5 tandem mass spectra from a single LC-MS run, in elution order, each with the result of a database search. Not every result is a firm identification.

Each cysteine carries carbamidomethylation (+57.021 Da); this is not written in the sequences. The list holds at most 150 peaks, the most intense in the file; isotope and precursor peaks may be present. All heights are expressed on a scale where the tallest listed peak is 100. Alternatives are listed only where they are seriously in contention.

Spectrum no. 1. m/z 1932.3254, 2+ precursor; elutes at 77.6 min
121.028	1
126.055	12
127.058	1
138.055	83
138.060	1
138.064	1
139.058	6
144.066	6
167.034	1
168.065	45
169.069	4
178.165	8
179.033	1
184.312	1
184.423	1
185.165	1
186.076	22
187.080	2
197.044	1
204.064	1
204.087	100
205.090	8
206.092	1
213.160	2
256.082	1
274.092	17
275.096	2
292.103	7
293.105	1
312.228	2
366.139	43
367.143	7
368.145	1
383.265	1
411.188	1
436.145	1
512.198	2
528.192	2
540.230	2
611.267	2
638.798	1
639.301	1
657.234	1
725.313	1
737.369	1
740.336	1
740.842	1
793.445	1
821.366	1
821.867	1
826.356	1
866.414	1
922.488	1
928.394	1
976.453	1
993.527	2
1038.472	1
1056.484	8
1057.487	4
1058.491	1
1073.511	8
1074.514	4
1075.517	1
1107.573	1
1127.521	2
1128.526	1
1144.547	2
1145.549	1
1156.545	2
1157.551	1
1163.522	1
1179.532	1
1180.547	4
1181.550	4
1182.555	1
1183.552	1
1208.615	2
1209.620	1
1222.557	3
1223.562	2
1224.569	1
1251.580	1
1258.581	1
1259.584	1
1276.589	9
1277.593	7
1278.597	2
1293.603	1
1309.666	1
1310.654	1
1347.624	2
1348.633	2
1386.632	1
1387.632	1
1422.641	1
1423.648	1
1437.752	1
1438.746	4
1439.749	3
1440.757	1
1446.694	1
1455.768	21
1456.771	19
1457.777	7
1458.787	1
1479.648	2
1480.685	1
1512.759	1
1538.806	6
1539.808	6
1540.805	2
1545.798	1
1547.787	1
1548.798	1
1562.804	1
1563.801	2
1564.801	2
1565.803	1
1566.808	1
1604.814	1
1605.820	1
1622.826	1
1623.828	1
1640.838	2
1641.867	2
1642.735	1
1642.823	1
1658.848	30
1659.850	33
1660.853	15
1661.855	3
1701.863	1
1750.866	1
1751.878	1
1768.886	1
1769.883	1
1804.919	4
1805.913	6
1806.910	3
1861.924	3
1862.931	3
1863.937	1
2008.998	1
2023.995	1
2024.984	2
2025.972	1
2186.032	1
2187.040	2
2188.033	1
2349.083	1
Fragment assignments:
138.06 → ox HexNAc fragment
139.06 → ox HexNAc fragment isotope
144.07 → ox HexNAc fragment
168.07 → ox HexNAc-2H2O
169.07 → ox HexNAc-2H2O isotope
186.08 → ox HexNAc-H2O
187.08 → ox HexNAc-H2O isotope
204.09 → ox HexNAc
205.09 → ox HexNAc isotope
206.09 → ox HexNAc 2nd isotope
213.16 → b2
274.09 → ox NeuAc-H2O
275.10 → ox NeuAc-H2O isotope
292.10 → ox NeuAc
293.11 → ox NeuAc isotope
312.23 → b3
366.14 → ox HexHexNAc
367.14 → ox HexHexNAc isotope
368.15 → ox HexHexNAc 2nd isotope
383.27 → b4
411.19 → internal-PPSE
528.19 → ox Hex2HexNAc
540.23 → internal-PPSEE
611.27 → internal-PPSEEA
657.23 → ox HexHexNAcNeuAc
793.45 → b8
922.49 → b9
993.53 → b10
1056.48 → y10-17
1057.49 → y10-17 isotope
1058.49 → y10-17 2nd isotope
1073.51 → y10
1074.51 → y10 isotope
1075.52 → y10 2nd isotope
1127.52 → y11-17
1128.53 → y11-17 isotope
1144.55 → y11
1145.55 → y11 isotope
1208.62 → b12
1209.62 → b12 isotope
1455.77 → Y0
1456.77 → Y0 isotope
1457.78 → Y0 2nd isotope
1458.79 → Y0 3rd isotope
1658.85 → Y1
1659.85 → Y1 isotope
1660.85 → Y1 2nd isotope
1661.86 → Y1 3rd isotope
1861.92 → Y2
1862.93 → Y2 isotope
1863.94 → Y2 2nd isotope
2024.00 → Y3
2024.98 → Y3 isotope
2025.97 → Y3 2nd isotope
Possible sequences:
1. VLVAPPSEEANTTK with an N-glycan of about 2408 Da, composition not settled: 90%

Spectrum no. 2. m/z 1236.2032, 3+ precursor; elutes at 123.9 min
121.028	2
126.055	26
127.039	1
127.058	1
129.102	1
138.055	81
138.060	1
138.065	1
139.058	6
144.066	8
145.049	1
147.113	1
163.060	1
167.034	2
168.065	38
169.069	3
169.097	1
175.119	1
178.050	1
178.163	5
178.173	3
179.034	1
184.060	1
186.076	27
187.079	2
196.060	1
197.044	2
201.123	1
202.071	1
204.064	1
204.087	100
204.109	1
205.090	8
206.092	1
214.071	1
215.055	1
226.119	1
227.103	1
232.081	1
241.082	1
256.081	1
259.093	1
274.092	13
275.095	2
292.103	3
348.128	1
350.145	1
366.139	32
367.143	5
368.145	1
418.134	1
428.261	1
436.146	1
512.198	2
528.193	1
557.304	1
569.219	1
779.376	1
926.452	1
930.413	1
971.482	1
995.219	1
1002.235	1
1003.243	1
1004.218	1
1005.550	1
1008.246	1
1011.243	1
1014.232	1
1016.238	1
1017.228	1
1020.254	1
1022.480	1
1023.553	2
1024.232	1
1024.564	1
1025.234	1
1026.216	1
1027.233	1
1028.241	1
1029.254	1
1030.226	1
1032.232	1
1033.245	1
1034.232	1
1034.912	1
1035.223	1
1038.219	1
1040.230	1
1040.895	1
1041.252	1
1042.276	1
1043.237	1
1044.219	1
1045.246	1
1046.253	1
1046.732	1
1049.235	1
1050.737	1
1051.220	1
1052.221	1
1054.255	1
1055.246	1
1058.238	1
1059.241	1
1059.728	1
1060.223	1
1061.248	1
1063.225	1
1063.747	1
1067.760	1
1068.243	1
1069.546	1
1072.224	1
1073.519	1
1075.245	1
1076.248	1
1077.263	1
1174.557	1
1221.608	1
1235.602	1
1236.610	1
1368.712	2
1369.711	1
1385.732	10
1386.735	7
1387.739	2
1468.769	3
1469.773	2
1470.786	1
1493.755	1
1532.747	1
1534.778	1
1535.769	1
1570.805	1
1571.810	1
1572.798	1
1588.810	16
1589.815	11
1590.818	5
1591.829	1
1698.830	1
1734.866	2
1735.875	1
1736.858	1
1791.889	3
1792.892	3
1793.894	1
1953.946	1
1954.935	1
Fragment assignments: -
Possible sequences: unidentified

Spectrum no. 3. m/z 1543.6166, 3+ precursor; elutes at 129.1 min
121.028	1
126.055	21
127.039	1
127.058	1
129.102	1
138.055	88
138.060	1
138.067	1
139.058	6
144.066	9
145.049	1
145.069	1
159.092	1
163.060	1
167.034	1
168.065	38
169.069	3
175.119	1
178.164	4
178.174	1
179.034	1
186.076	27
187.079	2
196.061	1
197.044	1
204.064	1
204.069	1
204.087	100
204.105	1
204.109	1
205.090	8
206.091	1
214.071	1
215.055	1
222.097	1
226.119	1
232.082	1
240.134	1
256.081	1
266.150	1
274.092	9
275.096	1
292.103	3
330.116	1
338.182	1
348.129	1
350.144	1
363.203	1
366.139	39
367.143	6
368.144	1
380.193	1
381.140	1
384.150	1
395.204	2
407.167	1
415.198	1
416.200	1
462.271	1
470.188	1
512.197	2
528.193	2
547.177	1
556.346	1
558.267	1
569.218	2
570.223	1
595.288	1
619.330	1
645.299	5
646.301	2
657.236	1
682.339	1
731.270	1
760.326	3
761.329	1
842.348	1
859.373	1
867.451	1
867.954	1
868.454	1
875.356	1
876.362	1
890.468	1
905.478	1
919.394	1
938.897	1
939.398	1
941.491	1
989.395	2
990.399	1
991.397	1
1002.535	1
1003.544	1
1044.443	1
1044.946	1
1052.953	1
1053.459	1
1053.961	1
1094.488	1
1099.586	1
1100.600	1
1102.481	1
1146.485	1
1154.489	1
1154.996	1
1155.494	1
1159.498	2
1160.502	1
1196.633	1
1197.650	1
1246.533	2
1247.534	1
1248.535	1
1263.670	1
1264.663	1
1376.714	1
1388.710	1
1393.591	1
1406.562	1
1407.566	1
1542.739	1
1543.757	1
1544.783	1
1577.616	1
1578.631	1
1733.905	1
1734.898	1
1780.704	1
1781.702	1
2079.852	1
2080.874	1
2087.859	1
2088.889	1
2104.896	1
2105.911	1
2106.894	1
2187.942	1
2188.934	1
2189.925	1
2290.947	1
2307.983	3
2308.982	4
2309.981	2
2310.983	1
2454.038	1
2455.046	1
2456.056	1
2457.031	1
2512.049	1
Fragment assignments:
138.06 → ox HexNAc fragment
139.06 → ox HexNAc fragment isotope
144.07 → ox HexNAc fragment
145.07 → ox HexNAc fragment isotope
159.09 → imm(W)
168.07 → ox HexNAc-2H2O
169.07 → ox HexNAc-2H2O isotope
186.08 → ox HexNAc-H2O
187.08 → ox HexNAc-H2O isotope
204.09 → ox HexNAc
205.09 → ox HexNAc isotope
206.09 → ox HexNAc 2nd isotope
366.14 → ox HexHexNAc
367.14 → ox HexHexNAc isotope
368.14 → ox HexHexNAc 2nd isotope
395.20 → y3
415.20 → b3
416.20 → b3 isotope
512.20 → ox HexHexNAcFuc
528.19 → ox Hex2HexNAc
645.30 → y5
646.30 → y5 isotope
760.33 → y6
761.33 → y6 isotope
875.36 → y7
876.36 → y7 isotope
989.40 → y8
990.40 → y8 isotope
991.40 → y8 2nd isotope
1159.50 → y10
1160.50 → y10 isotope
1246.53 → y11
1247.53 → y11 isotope
1248.54 → y11 2nd isotope
1406.56 → y12
1407.57 → y12 isotope
2104.90 → Y0
2105.91 → Y0 isotope
2307.98 → Y1
2308.98 → Y1 isotope
2309.98 → Y1 2nd isotope
2310.98 → Y1 3rd isotope
Possible sequences:
1. LDWLGNCSGLNDDSYGYR, glycosylated (about 2524 Da of glycan, composition uncertain): 90%

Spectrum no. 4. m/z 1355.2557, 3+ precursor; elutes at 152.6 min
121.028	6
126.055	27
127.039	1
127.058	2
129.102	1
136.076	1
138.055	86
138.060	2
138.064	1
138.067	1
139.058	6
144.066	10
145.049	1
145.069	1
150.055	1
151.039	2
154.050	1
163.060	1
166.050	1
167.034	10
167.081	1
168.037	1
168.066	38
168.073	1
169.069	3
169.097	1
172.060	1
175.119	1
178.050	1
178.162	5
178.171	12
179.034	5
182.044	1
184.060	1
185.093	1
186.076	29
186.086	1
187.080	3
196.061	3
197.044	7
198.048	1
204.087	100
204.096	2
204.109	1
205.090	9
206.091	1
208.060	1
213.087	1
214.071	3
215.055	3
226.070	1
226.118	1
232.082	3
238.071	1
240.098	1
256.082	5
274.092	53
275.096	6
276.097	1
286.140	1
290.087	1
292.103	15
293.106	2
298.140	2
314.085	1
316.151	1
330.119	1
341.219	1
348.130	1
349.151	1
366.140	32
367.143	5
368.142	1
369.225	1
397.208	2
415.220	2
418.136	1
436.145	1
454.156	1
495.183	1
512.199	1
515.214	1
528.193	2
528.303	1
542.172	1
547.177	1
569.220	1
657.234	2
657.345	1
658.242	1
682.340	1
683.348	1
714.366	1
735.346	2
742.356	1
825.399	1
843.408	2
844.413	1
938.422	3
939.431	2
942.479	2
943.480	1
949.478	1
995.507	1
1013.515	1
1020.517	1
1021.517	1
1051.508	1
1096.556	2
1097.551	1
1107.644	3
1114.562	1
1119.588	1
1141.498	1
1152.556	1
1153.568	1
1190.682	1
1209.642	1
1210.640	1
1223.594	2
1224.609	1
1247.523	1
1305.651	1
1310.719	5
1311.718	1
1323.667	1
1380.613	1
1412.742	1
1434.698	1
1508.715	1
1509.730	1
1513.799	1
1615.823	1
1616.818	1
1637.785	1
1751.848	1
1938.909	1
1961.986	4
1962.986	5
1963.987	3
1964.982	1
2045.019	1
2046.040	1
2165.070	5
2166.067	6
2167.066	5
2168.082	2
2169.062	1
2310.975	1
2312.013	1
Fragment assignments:
129.10 → y1-18
138.06 → ox HexNAc fragment
144.07 → ox HexNAc fragment
145.07 → ox HexNAc fragment isotope
168.07 → ox HexNAc-2H2O
169.07 → ox HexNAc-2H2O isotope
186.08 → ox HexNAc-H2O
187.08 → ox HexNAc-H2O isotope
204.09 → ox HexNAc
205.09 → ox HexNAc isotope
206.09 → ox HexNAc 2nd isotope
286.14 → internal-GEV
298.14 → b3-18
316.15 → b3
366.14 → ox HexHexNAc
367.14 → ox HexHexNAc isotope
397.21 → b4-18
415.22 → b4
528.19 → ox Hex2HexNAc
735.35 → y6
843.41 → b8
844.41 → b8 isotope
942.48 → b9
943.48 → b9 isotope
949.48 → y8
1013.52 → b10
1096.56 → b11-18
1097.55 → b11-18 isotope
1209.64 → b12-18
1210.64 → b12-18 isotope
1961.99 → Y0
1962.99 → Y0 isotope
1963.99 → Y0 2nd isotope
1964.98 → Y0 3rd isotope
2165.07 → Y1
2166.07 → Y1 isotope
2167.07 → Y1 2nd isotope
2168.08 → Y1 3rd isotope
Possible sequences:
1. DVTVIEGEVATISCQVNK, glycosylated (about 2102 Da of glycan, composition uncertain): 90%

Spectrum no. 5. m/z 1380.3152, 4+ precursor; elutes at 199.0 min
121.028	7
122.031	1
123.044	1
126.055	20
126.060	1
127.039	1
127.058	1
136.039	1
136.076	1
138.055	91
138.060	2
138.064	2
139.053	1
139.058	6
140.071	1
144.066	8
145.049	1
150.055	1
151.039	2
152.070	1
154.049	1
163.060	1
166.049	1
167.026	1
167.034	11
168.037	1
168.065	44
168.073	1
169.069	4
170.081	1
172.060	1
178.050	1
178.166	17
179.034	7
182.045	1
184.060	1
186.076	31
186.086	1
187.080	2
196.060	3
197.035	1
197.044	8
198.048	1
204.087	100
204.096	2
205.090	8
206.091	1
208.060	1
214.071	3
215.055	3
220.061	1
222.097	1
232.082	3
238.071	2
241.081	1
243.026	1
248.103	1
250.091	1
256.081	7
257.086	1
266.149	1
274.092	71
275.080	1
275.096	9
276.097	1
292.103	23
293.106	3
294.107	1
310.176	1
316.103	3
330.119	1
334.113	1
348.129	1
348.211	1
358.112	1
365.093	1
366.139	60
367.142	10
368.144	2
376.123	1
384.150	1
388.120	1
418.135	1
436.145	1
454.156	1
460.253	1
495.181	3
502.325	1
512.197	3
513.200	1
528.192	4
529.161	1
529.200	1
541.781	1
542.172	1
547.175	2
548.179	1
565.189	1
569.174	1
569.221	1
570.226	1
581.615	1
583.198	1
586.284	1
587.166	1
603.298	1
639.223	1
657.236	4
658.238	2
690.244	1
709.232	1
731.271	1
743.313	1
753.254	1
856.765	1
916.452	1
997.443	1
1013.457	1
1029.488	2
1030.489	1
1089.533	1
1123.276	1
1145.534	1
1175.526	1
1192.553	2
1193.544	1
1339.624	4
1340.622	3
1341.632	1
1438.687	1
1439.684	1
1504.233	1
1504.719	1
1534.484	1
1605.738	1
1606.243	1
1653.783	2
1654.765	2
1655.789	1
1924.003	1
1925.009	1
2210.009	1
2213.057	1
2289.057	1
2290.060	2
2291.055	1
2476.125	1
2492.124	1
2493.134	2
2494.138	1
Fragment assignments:
138.06 → ox HexNAc fragment
144.07 → ox HexNAc fragment
168.07 → ox HexNAc-2H2O
169.07 → ox HexNAc-2H2O isotope
186.08 → ox HexNAc-H2O
187.08 → ox HexNAc-H2O isotope
204.09 → ox HexNAc
205.09 → ox HexNAc isotope
206.09 → ox HexNAc 2nd isotope
274.09 → ox NeuAc-H2O
275.10 → ox NeuAc-H2O isotope
276.10 → ox NeuAc-H2O 2nd isotope
292.10 → ox NeuAc
293.11 → ox NeuAc isotope
294.11 → ox NeuAc 2nd isotope
366.14 → ox HexHexNAc
367.14 → ox HexHexNAc isotope
368.14 → ox HexHexNAc 2nd isotope
512.20 → ox HexHexNAcFuc
513.20 → ox HexHexNAcFuc isotope
528.19 → ox Hex2HexNAc
529.20 → ox Hex2HexNAc isotope
657.24 → ox HexHexNAcNeuAc
658.24 → ox HexHexNAcNeuAc isotope
1029.49 → y8
1030.49 → y8 isotope
1192.55 → y9
1339.62 → y10
1340.62 → y10 isotope
1341.63 → y10 2nd isotope
1653.78 → y13
2289.06 → Y0
2290.06 → Y0 isotope
2291.06 → Y0 2nd isotope
2492.12 → Y1
2493.13 → Y1 isotope
2494.14 → Y1 2nd isotope
Possible sequences:
1. NCTFINTVFYNTDLFEYK carrying about 3227 Da of N-glycan of unsettled composition, taking the precursor as the M+2 isotope peak: 90%

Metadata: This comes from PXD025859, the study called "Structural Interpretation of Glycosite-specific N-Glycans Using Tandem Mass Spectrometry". Proteins reduced (DTT), alkylated (iodoacetamide), trypsin digested twice, desalted on C18/HLB; intact glycopeptides enriched by Oasis MAX and/or ZIC-HILIC in different orders; some treated with exoglycosidases; LC-MS/MS on Orbitrap Fusion Lumos with stepped collision energy. Sample conditions: organism: Mus musculus; material: brain; treatment: untreated; extract: C18 desalting, MAX then HILIC glycopeptide enrichment. The peptides result from digestion with trypsin. For these measurements the instrument was Orbitrap Fusion Lumos and fragmentation was done by HCD.